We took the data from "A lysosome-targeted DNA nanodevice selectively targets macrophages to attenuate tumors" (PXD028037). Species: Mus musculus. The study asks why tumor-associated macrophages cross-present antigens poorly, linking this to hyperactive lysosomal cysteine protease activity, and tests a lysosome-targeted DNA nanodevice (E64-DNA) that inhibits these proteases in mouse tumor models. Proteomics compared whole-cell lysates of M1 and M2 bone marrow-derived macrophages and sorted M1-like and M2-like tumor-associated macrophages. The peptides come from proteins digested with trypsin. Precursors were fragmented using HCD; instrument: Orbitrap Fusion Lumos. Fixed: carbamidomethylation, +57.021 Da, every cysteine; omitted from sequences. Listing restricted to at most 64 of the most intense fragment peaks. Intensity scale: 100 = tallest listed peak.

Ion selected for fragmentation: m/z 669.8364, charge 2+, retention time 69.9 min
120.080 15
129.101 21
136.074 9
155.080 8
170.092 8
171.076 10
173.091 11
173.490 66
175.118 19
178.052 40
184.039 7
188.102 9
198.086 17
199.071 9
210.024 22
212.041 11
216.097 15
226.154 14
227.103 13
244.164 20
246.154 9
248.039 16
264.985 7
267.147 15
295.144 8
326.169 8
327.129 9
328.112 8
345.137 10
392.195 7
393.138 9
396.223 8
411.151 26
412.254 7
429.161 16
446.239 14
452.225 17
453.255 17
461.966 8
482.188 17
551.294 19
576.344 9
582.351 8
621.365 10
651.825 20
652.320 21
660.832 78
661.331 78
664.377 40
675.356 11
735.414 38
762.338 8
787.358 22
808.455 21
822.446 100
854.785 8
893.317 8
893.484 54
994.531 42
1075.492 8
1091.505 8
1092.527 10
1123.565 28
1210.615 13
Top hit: QSETASALVNYR
Posterior probability: 99%
Other contenders: none
PTMs: none; Calculated monoisotopic mass: 1337.6575 Da; Mass error: +0.5 ppm; Intensity explained: 52%; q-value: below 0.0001; Observed mass: 1337.658 Da
Ions assigned: imm. Y = 136.074; internal TA-H2O = 155.080; internal TA = 173.091; y1 = 175.118; a2 = 188.102; b2-H2O = 198.086; b2-NH3 = 199.071; b2 = 216.097; b3-H2O = 327.129; b3-NH3 = 328.112; b3 = 345.137; b4-NH3 = 429.161; y3 = 452.225; y4 = 551.294; precursor-H2O^2 = 660.832; precursor-H2O^2 isotope = 661.331; y5 = 664.377; y6 = 735.414; y7 = 822.446; y8 = 893.484; y9 = 994.531; y10 = 1123.565; y11 = 1210.615